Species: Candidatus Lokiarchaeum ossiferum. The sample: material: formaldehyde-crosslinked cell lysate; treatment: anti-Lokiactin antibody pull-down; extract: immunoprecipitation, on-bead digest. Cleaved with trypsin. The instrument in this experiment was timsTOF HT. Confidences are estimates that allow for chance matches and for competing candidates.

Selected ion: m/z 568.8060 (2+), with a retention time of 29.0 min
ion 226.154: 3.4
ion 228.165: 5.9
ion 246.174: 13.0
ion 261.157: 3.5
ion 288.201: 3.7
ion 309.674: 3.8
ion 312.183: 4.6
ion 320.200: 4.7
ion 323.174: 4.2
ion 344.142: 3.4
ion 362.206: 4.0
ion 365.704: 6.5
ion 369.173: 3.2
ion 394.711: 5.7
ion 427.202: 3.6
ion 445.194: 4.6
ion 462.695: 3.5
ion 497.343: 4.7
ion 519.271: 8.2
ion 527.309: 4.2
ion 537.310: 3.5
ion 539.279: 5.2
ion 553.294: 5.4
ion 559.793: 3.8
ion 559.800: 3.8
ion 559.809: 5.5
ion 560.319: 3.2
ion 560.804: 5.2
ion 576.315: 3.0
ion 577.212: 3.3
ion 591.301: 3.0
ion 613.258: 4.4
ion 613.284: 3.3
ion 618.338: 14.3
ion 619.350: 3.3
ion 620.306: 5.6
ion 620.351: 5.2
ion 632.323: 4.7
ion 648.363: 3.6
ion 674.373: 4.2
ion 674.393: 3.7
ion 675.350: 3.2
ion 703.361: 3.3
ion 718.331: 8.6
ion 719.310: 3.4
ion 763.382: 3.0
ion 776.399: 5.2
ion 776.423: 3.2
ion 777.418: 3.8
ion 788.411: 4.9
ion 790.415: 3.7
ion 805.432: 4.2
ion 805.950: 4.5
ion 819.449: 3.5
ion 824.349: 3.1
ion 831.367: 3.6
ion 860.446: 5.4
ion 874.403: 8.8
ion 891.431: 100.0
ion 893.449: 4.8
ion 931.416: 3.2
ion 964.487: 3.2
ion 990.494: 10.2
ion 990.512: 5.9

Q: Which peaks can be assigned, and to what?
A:
- b5++, 309.674
- y5, 519.271
- precursor-H2O++, 559.800
- b5, 618.338
- b6, 675.350
- b7, 776.399
- b8-NH3, 874.403
- b8, 891.431
- b9, 990.494

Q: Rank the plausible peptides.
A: RNSLFGTDVK
Chance of being right: 0.99
Other candidates: n/a

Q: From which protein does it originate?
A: phosphoenolpyruvate mutase (NEF87_004219, A0ABY6HWM8), residues 266 to 275.

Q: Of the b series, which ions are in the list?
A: b5, b6, b7, b8 and b9.

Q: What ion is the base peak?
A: You are looking at b8 at m/z 891.431, which corresponds to the first 8 residues (RNSLFGTD), charge 1+.